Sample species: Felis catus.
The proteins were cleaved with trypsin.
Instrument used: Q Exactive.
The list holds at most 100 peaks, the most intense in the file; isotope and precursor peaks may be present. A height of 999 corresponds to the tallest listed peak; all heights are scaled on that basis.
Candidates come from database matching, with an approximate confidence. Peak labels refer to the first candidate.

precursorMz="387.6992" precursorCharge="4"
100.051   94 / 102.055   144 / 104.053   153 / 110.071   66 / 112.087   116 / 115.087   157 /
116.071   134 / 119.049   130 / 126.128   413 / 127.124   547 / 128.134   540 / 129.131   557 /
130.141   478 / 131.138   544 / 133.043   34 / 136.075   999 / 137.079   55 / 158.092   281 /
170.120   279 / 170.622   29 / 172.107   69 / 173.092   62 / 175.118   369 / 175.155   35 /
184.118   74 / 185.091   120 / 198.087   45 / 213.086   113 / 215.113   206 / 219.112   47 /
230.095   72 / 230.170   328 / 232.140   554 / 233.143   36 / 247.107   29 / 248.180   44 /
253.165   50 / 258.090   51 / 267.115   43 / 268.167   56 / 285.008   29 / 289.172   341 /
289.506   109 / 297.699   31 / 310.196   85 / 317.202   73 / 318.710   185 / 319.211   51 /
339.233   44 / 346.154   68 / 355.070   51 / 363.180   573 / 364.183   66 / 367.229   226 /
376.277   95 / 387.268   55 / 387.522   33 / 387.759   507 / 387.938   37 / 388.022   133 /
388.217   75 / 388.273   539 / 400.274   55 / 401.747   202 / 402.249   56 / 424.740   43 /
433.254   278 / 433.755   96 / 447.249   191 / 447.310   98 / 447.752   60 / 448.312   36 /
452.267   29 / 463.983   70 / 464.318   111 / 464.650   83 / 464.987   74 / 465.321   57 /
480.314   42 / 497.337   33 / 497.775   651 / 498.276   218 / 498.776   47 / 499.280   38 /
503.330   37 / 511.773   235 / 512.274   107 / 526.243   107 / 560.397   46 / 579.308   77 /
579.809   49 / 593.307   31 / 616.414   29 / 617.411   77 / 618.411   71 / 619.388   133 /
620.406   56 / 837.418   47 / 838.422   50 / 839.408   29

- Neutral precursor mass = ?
  First m/z − 1.00728, then × 4: 1546.768 Da.

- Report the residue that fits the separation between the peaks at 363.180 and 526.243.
  Difference 163.063, in line with tyrosine (Y) (residue mass 163.063).

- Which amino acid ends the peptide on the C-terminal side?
  Arginine, symbol R.

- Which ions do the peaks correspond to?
  y(1)	175.118
y(2)	232.140
y(3)	363.180
y(4)	526.243
b(1)	367.229
b(1)^2	184.118
b(2)	480.314
b(3)^2	318.710
b(5)^2	447.249
b(6)^2	511.773
b(7)^2	593.307
y(1)-NH3	158.092
y(2)-NH3	215.113
y(3)-NH3	346.154
b(3)-NH3	619.388
b(3)-NH3^2	310.196
a(1)	339.233
internal PC(+57.02)-CO	230.095
internal PC(+57.02)	258.090
imm E	102.055
imm M	104.053
imm H	110.071
imm R-NH3	112.087
imm C(cam)	133.043
imm Y	136.075
whole tag	230.170
tag reporter	126.128
tag reporter	127.124
tag reporter	128.134
tag reporter	129.131
tag reporter	130.141
tag reporter	131.138
imm Y 13C	137.079
y(2) 13C	233.143
b(3)^2 13C	319.211
y(3) 13C	364.183
b(5)^2 13C	447.752
b(6)^2 13C	512.274

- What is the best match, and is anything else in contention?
  (+229.16)-HLRPC(+57.02)EYMGR (99%)